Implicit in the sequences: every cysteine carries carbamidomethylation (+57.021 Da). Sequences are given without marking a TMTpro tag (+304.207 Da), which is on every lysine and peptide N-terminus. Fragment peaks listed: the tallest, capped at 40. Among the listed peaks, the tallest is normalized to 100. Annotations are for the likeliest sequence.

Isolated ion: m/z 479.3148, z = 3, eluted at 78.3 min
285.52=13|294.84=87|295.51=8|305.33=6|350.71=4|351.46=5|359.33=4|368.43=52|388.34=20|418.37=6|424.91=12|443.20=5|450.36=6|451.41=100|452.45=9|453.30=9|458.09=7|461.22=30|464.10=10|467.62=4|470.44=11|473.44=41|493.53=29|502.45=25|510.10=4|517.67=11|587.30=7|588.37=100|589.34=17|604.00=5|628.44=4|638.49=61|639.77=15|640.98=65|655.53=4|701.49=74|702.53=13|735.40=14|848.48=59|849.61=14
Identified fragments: [(451.41, "y1 +K"), (701.49, "y3 +LH"), (418.37, "b1 +L"), (735.40, "b4 +GIF"), (368.43, "b4++"), (493.53, "b6++ +LH"), (359.33, "b4-H2O++"), (294.84, "y2++ or b3++"), (424.91, "y4++ or b5++"), (588.37, "y2 or b3"), (848.48, "y4 or b5"), (473.44, "precursor-H2O+++"), (452.45, "y1 iso1"), (702.53, "y3 iso1")]
Putative peptide: LGIFLHK
Confidence in the match: probable, 95%
Calculated monoisotopic mass: 1434.9208 Da | Precursor mass error: +1.2 ppm | Bond coverage: 3 of 6 | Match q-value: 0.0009 | Protein: Regulator of G-protein signaling 16 (RGS16, O15492) | Residues: 23-29 | Measured neutral mass: 1434.923 Da | Stretches of unproven order: G2-F4, L5-H6

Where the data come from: The sample material stems from Homo sapiens. Urea lysis, reduction/alkylation, LysC/trypsin digestion, TMTpro 16-plex labelling, high-pH RP fractionation (24 proteome fractions; Fe-NTA then TiO2 phosphoenrichment), nanoLC C18 120 min on Orbitrap Fusion Lumos, SPS-MS3 for proteome, HCD MS2 for phosphoproteome. Sample conditions: material: cultured cells; health: pancreatic ductal adenocarcinoma (KRAS mutant); extract: total peptides (global proteome); multiplexed conditions: SCH772984 1 uM vs vehicle (DMSO), 1 h and 24 h; fraction: 16. Protein cleavage by trypsin. Run on Orbitrap Fusion Lumos, fragmented with CID. The fragment scans are low resolution (about ±0.5 m/z).